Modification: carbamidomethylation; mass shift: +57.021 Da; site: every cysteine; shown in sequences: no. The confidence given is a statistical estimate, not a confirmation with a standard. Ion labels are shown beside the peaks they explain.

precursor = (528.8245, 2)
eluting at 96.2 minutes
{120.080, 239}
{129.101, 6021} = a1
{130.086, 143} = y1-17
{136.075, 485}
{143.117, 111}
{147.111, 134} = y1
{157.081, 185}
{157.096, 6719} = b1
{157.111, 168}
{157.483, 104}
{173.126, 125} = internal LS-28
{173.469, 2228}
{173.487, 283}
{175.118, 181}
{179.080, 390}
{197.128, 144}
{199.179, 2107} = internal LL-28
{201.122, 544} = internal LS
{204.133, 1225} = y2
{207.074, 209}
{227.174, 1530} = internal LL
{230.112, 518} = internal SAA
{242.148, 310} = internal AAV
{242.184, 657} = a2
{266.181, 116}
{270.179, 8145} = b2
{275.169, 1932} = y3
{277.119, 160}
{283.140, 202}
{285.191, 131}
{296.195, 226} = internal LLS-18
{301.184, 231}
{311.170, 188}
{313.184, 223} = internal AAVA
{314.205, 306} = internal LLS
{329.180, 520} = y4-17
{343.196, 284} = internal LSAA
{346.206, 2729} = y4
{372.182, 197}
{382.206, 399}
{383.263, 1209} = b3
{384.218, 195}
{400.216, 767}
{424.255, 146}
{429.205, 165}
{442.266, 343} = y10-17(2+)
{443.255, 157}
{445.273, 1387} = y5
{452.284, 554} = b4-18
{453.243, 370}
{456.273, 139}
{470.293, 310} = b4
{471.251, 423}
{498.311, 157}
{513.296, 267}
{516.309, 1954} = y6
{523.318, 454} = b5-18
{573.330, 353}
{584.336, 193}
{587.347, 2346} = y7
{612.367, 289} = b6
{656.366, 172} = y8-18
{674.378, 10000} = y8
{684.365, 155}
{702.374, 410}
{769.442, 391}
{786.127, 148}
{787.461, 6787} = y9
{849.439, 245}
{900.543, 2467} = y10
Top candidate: [Carbamyl]-LLLSAAVAAGK
Confidence in the match: good, 90%
PTMs: carbamylation on the N-terminus
Chemical formula: C47H85N13O14
Theoretical neutral mass: 1055.6339 Da
Intensity explained: 85%
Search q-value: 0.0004
Measured neutral mass: 1055.634 Da
Order not fixed by the main ion series: none

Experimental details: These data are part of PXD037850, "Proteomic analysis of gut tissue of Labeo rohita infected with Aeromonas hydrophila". Organism of origin: Labeo rohita. Sample details: material: intestine tissue; treatment: vehicle (PBS injection); time: 48 hours post infection. The sample was digested using trypsin. Measured on Orbitrap Fusion (HCD).